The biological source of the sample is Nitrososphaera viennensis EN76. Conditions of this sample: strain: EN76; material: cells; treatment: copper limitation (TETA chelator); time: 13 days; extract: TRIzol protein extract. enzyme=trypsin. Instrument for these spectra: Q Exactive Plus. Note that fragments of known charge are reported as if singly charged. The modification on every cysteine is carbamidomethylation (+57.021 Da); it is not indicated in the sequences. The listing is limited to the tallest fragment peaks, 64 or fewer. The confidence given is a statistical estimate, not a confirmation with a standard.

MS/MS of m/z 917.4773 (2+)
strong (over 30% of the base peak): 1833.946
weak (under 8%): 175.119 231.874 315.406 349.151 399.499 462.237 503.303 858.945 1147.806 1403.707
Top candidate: YNAILLTGSGEPDRATR [90%]
Theoretical neutral mass: 1832.9381 Da; Bonds covered: 4 of 16; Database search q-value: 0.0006; Protein: DNA topoisomerase (ATP-hydrolyzing) (top6A, A0A060HVM6); Location: 215-231; Measured neutral mass: 1832.940 Da
Peaks accounted for:
175.119 y1
349.151 b3
462.237 b4
503.303 y4
1833.946 parent